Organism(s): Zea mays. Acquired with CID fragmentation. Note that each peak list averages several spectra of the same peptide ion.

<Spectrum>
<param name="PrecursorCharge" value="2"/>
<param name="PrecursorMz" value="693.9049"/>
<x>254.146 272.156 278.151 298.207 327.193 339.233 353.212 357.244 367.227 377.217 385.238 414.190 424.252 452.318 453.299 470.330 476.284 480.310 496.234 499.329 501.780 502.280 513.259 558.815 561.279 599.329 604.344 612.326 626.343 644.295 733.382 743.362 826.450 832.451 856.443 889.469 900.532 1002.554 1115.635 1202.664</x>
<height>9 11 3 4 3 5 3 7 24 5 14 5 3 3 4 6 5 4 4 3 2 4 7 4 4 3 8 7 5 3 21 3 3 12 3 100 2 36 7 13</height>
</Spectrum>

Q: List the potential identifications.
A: ALSLIGVEQVVMK
Probability correct: 99%

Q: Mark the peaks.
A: 254.146 b3-H2O, 272.156 b3, 278.151 y2, 327.193 internal-QVV, 357.244 a4, 367.227 b4-H2O, 377.217 y3, 385.238 b4, 414.190 internal-GVEQ, 476.284 y4, 480.310 b5-H2O, 501.780 y9(2+), 604.344 y5, 733.382 y6, 832.451 y7, 889.469 y8, 1002.554 y9, 1115.635 y10, 1202.664 y11

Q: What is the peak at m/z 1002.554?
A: m/z 1002.554: y9, the last 9 residues (IGVEQVVMK), charge 1+.

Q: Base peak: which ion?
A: m/z 889.469, ion y8, the last 8 residues (GVEQVVMK), charge 1+.